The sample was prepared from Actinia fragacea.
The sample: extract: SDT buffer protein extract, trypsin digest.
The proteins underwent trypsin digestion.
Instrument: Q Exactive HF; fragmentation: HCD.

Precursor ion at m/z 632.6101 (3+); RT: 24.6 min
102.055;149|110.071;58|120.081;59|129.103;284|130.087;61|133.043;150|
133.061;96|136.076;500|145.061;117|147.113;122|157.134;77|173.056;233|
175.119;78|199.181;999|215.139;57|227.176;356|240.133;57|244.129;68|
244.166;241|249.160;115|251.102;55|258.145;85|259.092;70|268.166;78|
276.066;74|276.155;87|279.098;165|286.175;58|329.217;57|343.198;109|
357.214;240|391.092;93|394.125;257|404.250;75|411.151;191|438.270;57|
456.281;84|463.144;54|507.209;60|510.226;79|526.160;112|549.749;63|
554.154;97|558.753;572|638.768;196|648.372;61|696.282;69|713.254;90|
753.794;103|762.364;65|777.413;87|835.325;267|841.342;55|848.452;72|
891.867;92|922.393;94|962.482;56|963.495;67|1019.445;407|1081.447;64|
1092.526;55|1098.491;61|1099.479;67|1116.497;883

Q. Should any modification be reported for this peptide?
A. The answer is yes: carbamidomethylation on C6 and carbamidomethylation on C9.

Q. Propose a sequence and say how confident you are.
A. ILYDDC(+57.02)PPC(+57.02)ENDKEK, probability 99%

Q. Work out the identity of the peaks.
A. 102.055 Imm-E, 129.103 y1-H2O, 130.087 y1-NH3, 133.043 Imm-C(cam), 136.076 Imm-Y, 147.113 y1, 199.181 a2, 227.176 b2, 244.129 int. DK, 251.102 int. YD-CO, 258.145 y2-H2O, 276.066 int. DC(+57.02), 276.155 y2, 279.098 int. YD, 391.092 int. DDC(+57.02), 394.125 int. YDD, 404.250 y3, 507.209 int. LYDD, 510.226 y8^2, 549.749 y9-H2O^2, 554.154 int. YDDC(+57.02), 558.753 y9^2, 638.768 y10^2, 696.282 y11^2, 713.254 int. PPC(+57.02)END, 753.794 y12^2, 762.364 y6, 835.325 y13^2, 891.867 y14^2, 922.393 y7, 1019.445 y8, 1098.491 y9-H2O, 1099.479 y9-NH3, 1116.497 y9